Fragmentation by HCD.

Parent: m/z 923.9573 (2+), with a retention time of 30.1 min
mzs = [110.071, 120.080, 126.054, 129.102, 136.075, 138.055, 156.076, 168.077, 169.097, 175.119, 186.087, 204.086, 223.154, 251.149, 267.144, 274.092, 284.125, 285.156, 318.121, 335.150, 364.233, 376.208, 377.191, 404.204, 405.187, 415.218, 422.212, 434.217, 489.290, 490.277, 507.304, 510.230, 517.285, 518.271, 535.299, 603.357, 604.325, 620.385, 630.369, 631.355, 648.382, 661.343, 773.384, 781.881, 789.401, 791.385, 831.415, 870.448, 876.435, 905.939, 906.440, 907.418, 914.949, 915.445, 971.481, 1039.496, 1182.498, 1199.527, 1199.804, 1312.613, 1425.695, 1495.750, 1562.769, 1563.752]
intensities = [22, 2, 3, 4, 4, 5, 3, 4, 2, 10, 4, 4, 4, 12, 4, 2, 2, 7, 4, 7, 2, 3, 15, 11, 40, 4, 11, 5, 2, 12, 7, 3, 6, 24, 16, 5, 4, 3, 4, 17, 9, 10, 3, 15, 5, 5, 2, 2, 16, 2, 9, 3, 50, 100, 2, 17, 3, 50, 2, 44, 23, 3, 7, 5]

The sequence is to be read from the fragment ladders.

Neutral mass 1845.900 Da (precursor m/z 923.9573, 2+).

Start at 19.018 (water plus a proton) and follow the y series from the C-terminus:
y1 175.119: +156.101 = R
y2 335.150: +160.031 = C(+57.02)
y3 434.217: +99.067 = V
y5 604.325: +170.108 = a gap that may be A + V, or G + L/I (this step gives no order)
y6 661.343: +57.018 = G
y7 789.401: +128.058 = Q
y8 876.435: +87.034 = S
y9 1039.496: +163.061 = Y
y10 1199.527: +160.031 = C(+57.02)
y11 1312.613: +113.086 = L/I
y12 1425.695: +113.082 = L/I
From the last y ion to the intact peptide (MH+): 421.21 = a gap (residues unknown)

Stepping through the b ions from the N-terminus, beginning from a proton (1.007):
b2 186.087: +185.080 = a gap that may be A + N, or G + Q (this step gives no order)
b3 285.156: +99.069 = V
b4 422.212: +137.056 = H
b5 535.299: +113.087 = L/I
b6 648.382: +113.083 = L/I
b8 971.481: +323.099 = a gap that may be C(+57.02) + Y (this step gives no order)

Reading, N- to C-terminus: <185.080>VHLLC(+57.02)YSQG<170.108>VC(+57.02)R (unresolved stretches are given as masses). L stands for leucine or isoleucine, which have the same mass.

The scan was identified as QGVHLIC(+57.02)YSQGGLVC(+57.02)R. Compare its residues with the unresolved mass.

The gap of 185.080 is QG, calculated 185.080.
The gap of 170.108 is GL, calculated 170.106.
Peptide mass: 1845.898 Da (calculated).

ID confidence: 0.99
Ion assignments: 110.071 -> imm H; 136.075 -> imm Y; 168.077 -> b2-H2O; 175.119 -> y1; 186.087 -> b2; 223.154 -> int HL-CO; 251.149 -> int HL; 267.144 -> b3-H2O; 285.156 -> b3; 318.121 -> y2-NH3; 335.150 -> y2; 364.233 -> int HLI; 404.204 -> b4-H2O; 405.187 -> b4-NH3; 422.212 -> b4; 434.217 -> y3; 507.304 -> a5; 517.285 -> b5-H2O; 518.271 -> b5-NH3; 535.299 -> b5; 604.325 -> y5; 620.385 -> a6; 630.369 -> b6-H2O; 631.355 -> b6-NH3; 648.382 -> b6; 661.343 -> y6; 781.881 -> y13^2; 789.401 -> y7; 791.385 -> b7-NH3; 831.415 -> y14^2; 876.435 -> y8; 914.949 -> parent-H2O^2; 915.445 -> parent-NH3^2; 971.481 -> b8; 1039.496 -> y9; 1182.498 -> y10-NH3; 1199.527 -> y10; 1312.613 -> y11; 1425.695 -> y12